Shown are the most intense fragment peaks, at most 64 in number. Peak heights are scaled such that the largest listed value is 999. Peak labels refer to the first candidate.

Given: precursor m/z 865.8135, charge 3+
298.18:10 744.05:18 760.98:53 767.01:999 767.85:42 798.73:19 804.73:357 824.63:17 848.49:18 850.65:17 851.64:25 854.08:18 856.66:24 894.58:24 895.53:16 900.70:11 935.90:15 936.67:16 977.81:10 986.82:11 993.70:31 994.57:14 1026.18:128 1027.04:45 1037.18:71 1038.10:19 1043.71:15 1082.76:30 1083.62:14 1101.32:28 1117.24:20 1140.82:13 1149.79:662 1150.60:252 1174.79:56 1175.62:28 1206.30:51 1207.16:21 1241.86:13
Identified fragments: 894.58 y8, 1037.18 y19^2, 1101.32 y20^2, 1149.79 y21^2, 767.01 y21^3, 1206.30 y22^2, 804.73 y22^3, 851.64 b16^2, 1117.24 b21^2, 1174.79 b22^2, 895.53 y8 13C
First choice: LALPQSDASLLSR[+6.0201]DEVASLLFDPK[+4.0251]
Confidence: high
Modified residues: a heavy SILAC label on R13 and a SILAC label on K24; Elemental formula: C109[13C]6H185[2H]4N29O38; Theoretical neutral mass: 2594.4201 Da; Explained intensity: 71%; Bonds covered: 7 of 23; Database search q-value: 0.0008; Protein match: HEAT repeat-containing protein 1 (HEATR1, Q9H583)

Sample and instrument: The sample is from Homo sapiens. Recorded for this sample: strain: 293T; material: cell lysate; extract: streptavidin affinity purification. The peptides come from proteins digested with trypsin. The mass spectrometer used for acquisition was LTQ Orbitrap Velos. Expect fragment mass errors of up to 0.5 m/z.